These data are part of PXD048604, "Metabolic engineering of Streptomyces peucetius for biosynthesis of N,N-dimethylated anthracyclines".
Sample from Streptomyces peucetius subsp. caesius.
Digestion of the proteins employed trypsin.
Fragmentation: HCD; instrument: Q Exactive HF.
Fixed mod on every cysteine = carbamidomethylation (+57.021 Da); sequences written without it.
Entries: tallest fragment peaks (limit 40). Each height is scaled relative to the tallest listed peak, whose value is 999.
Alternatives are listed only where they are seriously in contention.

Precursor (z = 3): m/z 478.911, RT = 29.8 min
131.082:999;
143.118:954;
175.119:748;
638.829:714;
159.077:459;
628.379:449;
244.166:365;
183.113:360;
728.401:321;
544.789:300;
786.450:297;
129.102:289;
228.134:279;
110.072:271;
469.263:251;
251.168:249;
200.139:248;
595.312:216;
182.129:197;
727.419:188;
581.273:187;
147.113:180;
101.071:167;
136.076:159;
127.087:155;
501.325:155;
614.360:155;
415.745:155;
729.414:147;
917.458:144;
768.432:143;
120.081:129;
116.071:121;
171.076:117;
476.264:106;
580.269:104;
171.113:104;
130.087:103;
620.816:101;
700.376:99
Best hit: SASTEELTDAVRR - 99%
Modifications: none
Molecular formula: C57H99N19O24
Intensity explained: 38%
Backbone bonds with an ion: 6 of 12
Neutral mass: 1433.711 Da
Peak annotations: 131.082 a2; 159.077 b2; 175.119 y1; 251.168 y4^2; 415.745 y7^2; 501.325 y4; 544.789 y9^2; 595.312 y10^2; 638.829 y11^2; 700.376 y6-17